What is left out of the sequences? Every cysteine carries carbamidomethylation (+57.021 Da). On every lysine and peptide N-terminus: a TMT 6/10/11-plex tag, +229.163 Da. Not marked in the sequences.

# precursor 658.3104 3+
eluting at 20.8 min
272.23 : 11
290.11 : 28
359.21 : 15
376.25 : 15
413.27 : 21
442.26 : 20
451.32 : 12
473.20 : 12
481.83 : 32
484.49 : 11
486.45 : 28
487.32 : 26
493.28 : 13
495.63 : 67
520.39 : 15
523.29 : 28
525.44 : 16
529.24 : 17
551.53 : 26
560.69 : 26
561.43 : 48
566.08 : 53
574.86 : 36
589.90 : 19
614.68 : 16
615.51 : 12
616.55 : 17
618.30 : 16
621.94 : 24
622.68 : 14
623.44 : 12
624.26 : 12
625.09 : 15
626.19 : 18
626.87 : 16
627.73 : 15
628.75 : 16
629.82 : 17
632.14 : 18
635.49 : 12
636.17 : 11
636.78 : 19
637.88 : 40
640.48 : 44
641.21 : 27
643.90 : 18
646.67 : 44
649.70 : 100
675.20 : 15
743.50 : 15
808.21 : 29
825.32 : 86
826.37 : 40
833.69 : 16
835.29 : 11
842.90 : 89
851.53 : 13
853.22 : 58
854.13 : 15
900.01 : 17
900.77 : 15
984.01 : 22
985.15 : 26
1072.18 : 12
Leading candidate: GHTESCSCPLQQSPR
Certainty: confident
PTMs: only the fixed ones | Molecular formula: C76[13C]4H130N25[15N]O28S2 | Calculated monoisotopic mass: 1971.9094 Da | Mass error: -0.0 ppm | Explained intensity: 18% | Backbone bonds with an ion: 7 of 14 | Precursor neutral mass: 1971.909 Da | Residues whose order the peaks leave open: G1-S5, P9-Q12
Identified fragments:
272.23 : 11 [y2]
290.11 : 28 [unknown]
359.21 : 15 [y3]
376.25 : 15 [unknown]
413.27 : 21 [y7++]
442.26 : 20 [unknown]
451.32 : 12 [b6++]
473.20 : 12 [unknown]
481.83 : 32 [unknown]
484.49 : 11 [unknown]
486.45 : 28 [unknown]
487.32 : 26 [unknown]
493.28 : 13 [y8++]
495.63 : 67 [unknown]
520.39 : 15 [unknown]
523.29 : 28 [unknown]
525.44 : 16 [unknown]
529.24 : 17 [unknown]
551.53 : 26 [unknown]
560.69 : 26 [unknown]
561.43 : 48 [unknown]
566.08 : 53 [unknown]
574.86 : 36 [b8++]
589.90 : 19 [unknown]
614.68 : 16 [unknown]
615.51 : 12 [unknown]
616.55 : 17 [y10++]
618.30 : 16 [unknown]
621.94 : 24 [unknown]
622.68 : 14 [unknown]
623.44 : 12 [unknown]
624.26 : 12 [unknown]
625.09 : 15 [unknown]
626.19 : 18 [unknown]
626.87 : 16 [unknown]
627.73 : 15 [unknown]
628.75 : 16 [unknown]
629.82 : 17 [unknown]
632.14 : 18 [unknown]
635.49 : 12 [unknown]
636.17 : 11 [b4-H2O]
636.78 : 19 [unknown]
637.88 : 40 [unknown]
640.48 : 44 [unknown]
641.21 : 27 [unknown]
643.90 : 18 [unknown]
646.67 : 44 [unknown]
649.70 : 100 [unknown]
675.20 : 15 [unknown]
743.50 : 15 [unknown]
808.21 : 29 [unknown]
825.32 : 86 [y7]
826.37 : 40 [y7 isotope]
833.69 : 16 [unknown]
835.29 : 11 [unknown]
842.90 : 89 [unknown]
851.53 : 13 [b13++]
853.22 : 58 [unknown]
854.13 : 15 [unknown]
900.01 : 17 [b14++]
900.77 : 15 [unknown]
984.01 : 22 [unknown]
985.15 : 26 [unknown]
1072.18 : 12 [unknown]

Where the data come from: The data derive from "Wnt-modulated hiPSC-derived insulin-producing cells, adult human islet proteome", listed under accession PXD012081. Sample source (organism): Homo sapiens. Enzymatic digestion was performed using trypsin. These are CID spectra acquired on Orbitrap Fusion. Fragments were measured at unit resolution, so match them within 0.5 m/z.